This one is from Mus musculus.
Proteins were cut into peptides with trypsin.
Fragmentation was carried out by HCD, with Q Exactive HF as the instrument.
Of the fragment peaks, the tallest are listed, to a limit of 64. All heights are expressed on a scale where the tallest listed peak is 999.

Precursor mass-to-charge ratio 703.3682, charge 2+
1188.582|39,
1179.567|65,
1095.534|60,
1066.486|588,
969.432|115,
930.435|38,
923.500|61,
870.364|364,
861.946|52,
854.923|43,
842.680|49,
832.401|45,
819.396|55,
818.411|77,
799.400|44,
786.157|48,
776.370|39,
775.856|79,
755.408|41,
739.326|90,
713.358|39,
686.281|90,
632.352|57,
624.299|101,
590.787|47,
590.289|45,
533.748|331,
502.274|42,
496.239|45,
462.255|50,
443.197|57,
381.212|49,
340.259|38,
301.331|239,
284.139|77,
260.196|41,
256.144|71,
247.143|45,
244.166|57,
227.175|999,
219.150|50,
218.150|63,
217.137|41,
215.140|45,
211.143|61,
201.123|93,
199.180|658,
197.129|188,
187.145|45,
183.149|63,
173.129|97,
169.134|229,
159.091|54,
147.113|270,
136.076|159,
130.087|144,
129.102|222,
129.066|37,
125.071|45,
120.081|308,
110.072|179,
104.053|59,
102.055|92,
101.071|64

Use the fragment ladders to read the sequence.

The precursor appears at m/z 703.3682 with charge 2+; its neutral mass is 1404.722 Da.

The y series is read from the C-terminus and starts from water plus a proton (19.018):
y1 147.113: +128.095 = K
y2 218.150: +71.037 = A
y3 381.212: +163.062 = Y
y4 496.239: +115.027 = D
y5 624.299: +128.060 = Q
y6 739.326: +115.027 = D
y7 870.364: +131.038 = M
y8 969.432: +99.068 = V
y9 1066.486: +97.054 = P
y10 1179.567: +113.081 = L/I
MH+ exceeds the last y ion by 226.16, corresponding to possibly L/I + L/I

We read the b series from the N-terminus, starting from a proton (1.007):
b2 227.175: +226.168 = possibly L/I + L/I
b3 340.259: +113.084 = L/I

That gives <226.168>LPVMDQDYAK; these steps do not settle the rest. Any L could be I.

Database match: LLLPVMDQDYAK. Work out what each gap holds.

226.168 = LL (calculated 226.168)
Calculated mass 1404.732 Da; observed 1404.722 Da.

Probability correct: 90%
Peak assignments:
| m/z | ion |
|---|---|
| 101.071 | imm Q |
| 104.053 | imm M |
| 129.102 | y1-H2O |
| 130.087 | y1-NH3 |
| 136.076 | imm Y |
| 147.113 | y1 |
| 169.134 | internal PV-CO |
| 183.149 | internal LP-CO |
| 197.129 | internal PV |
| 199.180 | a2 |
| 201.123 | y2-NH3 |
| 211.143 | internal LP |
| 218.150 | y2 |
| 227.175 | b2 |
| 340.259 | b3 |
| 381.212 | y3 |
| 443.197 | internal PVMD |
| 496.239 | y4 |
| 533.748 | y9^2 |
| 590.289 | y10^2 |
| 590.787 | y10^2 13C |
| 624.299 | y5 |
| 686.281 | internal PVMDQD |
| 739.326 | y6 |
| 870.364 | y7 |
| 969.432 | y8 |
| 1066.486 | y9 |
| 1179.567 | y10 |